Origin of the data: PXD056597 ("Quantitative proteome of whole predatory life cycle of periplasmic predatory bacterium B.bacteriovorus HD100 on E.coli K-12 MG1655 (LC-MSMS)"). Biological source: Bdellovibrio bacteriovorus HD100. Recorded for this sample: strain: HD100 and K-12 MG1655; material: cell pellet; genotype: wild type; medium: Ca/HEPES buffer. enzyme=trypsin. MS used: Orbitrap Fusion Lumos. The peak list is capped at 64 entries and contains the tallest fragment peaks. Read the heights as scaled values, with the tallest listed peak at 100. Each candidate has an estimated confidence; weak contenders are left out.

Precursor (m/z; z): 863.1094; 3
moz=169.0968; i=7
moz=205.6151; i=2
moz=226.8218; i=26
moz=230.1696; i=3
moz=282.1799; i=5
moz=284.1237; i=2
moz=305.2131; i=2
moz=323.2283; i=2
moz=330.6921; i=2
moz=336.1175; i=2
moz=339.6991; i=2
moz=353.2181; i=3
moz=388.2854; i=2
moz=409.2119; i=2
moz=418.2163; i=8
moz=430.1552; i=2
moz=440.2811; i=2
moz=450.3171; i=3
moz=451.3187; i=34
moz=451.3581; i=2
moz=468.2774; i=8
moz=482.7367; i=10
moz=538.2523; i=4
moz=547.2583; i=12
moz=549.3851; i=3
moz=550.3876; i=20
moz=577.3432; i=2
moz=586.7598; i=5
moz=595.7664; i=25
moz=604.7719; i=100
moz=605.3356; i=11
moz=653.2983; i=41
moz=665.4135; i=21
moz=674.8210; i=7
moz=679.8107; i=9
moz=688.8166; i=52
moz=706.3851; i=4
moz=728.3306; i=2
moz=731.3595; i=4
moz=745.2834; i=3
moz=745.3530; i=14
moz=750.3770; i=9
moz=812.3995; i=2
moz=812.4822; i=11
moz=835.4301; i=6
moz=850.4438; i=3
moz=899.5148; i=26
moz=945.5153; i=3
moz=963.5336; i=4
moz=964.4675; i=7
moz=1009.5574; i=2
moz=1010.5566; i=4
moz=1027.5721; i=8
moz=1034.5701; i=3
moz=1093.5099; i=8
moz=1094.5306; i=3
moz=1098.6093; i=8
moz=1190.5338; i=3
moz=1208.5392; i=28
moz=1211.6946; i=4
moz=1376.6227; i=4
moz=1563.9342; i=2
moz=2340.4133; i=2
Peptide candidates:
* (tmtpro)-YHTEEEDPALAQSFDVK(tmtpro) (99%)
Formula: C103[13C]14H177N23[15N]4O38
Backbone bonds with an ion: 16 of 16
Protein: FecR protein domain-containing protein (Bd1118, Q6MNW2)
Residues the ladder does not order: none
Peak annotations: internal PA (169.0968) | internal PAL (282.1799) | internal DPA (284.1237) | cleaved tag (305.2131) | internal PALA (353.2181) | b4-H2O^2 (409.2119) | b4^2 (418.2163) | a1 (440.2811) | y1 (451.3187) | b1 (468.2774) | b5^2 (482.7367) | b6-H2O^2 (538.2523) | b6^2 (547.2583) | y2 (550.3876) | a2 (577.3432) | b7-H2O^2 (595.7664) | b7^2 (604.7719) | b2 (605.3356) | b8^2 (653.2983) | y3 (665.4135) | b9-H2O^2 (679.8107) | b9^2 (688.8166) | b3 (706.3851) | b10^2 (745.3530) | y4 (812.4822) | b4 (835.4301) | y5 (899.5148) | b5 (964.4675) | y6-H2O (1009.5574) | y6 (1027.5721) | b6 (1093.5099) | y7 (1098.6093) | b7-H2O (1190.5338) | b7 (1208.5392) | y8 (1211.6946) | b9 (1376.6227)